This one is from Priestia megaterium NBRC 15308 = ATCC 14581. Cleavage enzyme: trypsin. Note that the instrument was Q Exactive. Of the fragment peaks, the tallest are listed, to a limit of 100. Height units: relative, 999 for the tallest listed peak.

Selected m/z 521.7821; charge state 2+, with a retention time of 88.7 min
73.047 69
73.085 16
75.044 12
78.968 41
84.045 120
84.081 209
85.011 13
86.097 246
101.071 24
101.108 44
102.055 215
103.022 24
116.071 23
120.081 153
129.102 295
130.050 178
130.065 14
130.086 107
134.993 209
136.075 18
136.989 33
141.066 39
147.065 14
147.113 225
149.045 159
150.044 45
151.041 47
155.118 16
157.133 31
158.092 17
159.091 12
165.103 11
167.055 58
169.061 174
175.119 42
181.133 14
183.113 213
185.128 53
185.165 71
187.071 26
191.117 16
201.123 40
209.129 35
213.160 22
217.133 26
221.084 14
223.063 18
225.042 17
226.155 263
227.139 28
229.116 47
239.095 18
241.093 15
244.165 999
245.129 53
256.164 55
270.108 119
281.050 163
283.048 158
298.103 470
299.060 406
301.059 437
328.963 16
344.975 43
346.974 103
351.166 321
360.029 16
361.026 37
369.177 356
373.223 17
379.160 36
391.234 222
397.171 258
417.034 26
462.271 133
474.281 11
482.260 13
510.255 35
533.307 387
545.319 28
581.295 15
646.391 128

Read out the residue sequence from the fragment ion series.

The neutral mass of the precursor (m/z 521.7821, 2+) is 1041.550 Da.

The y ions, taken from the C-terminus, build up from water plus a proton (19.018):
y1 147.113: +128.095 = K
y2 244.165: +97.052 = P
y3 391.234: +147.069 = F
y4 462.271: +71.037 = A
y5 533.307: +71.036 = A
y6 646.391: +113.084 = L/I
What remains between the final y ion and the whole peptide (MH+)? 396.17 = an unread stretch

b ladder as read from the N-terminus, with a proton (1.007) as the base:
b(n) 169.061: +168.054 = an unread stretch
b(n) 298.103: +129.042 = E
b(n) 397.171: +99.068 = V
b(n) 510.255: +113.084 = L/I
b(n) 581.295: +71.040 = A

The steps fix <gap 168.054>EVLAAFPK, where a mass stands for residues that they leave open. I and L are not distinguished.

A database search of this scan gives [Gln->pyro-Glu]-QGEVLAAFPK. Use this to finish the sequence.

168.054: [Gln->pyro-Glu]-QG, 168.053 by calculation
The peptide's calculated mass is 1041.549 Da.

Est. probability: 99%
Peak identities: 84.045 is a1; 84.081 is imm(K-NH3); 86.097 is imm(L/I); 101.071 is imm(Q); 101.108 is imm(K); 102.055 is imm(E); 120.081 is imm(F); 129.102 is y1-H2O; 130.086 is y1-NH3; 141.066 is a2; 147.113 is y1; 157.133 is internal LA-CO; 169.061 is b2; 185.128 is internal LA; 185.165 is internal VL-CO; 187.071 is internal GE; 201.123 is internal EV-CO; 213.160 is internal VL; 217.133 is internal FP-CO; 226.155 is y2-H2O; 227.139 is y2-NH3; 229.116 is internal EV; 244.165 is y2; 245.129 is internal FP; 256.164 is internal LAA; 270.108 is a3; 298.103 is b3; 369.177 is a4; 373.223 is y3-H2O; 379.160 is b4-H2O; 391.234 is y3; 397.171 is b4; 462.271 is y4; 482.260 is a5; 510.255 is b5; 533.307 is y5; 581.295 is b6; 646.391 is y6